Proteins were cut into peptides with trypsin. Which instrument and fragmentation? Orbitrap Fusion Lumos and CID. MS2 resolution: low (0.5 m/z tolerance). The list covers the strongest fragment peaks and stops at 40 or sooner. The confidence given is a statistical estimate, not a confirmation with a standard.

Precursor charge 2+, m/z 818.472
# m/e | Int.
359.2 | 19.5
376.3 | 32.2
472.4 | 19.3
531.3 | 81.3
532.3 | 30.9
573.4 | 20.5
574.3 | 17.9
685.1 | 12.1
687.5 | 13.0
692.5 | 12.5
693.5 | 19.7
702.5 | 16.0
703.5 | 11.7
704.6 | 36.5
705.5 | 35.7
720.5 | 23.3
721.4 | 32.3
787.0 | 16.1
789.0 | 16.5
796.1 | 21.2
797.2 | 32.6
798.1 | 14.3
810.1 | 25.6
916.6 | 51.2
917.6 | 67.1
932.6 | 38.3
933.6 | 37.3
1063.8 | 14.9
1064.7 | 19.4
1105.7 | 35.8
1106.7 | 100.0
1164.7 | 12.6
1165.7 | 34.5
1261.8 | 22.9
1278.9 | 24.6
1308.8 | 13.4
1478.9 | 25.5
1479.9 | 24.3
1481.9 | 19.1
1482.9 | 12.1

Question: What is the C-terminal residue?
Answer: Lysine (K)

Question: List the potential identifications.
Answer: [+229.1629]-EITFPDQTVK[+229.1629], 99%

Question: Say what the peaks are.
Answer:
| m/z | ion |
|---|---|
| 359.2 | b1 |
| 376.3 | y1 |
| 472.4 | b2 |
| 573.4 | b3 |
| 687.5 | y4-NH3 |
| 692.5 | a4 |
| 702.5 | b4-H2O |
| 704.6 | y4 |
| 720.5 | b4 |
| 916.6 | y6 |
| 932.6 | b6 |
| 1063.8 | y7 |
| 1164.7 | y8 |

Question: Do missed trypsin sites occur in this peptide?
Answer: None present.

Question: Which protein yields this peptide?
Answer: Centrosomal P4.1-associated protein (CPAP, Q9HC77), residues 1244 to 1253.

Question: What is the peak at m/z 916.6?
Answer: The peak at m/z 916.6 is the ion y6, which here means the last 6 residues (PDQTVK), charge 1+.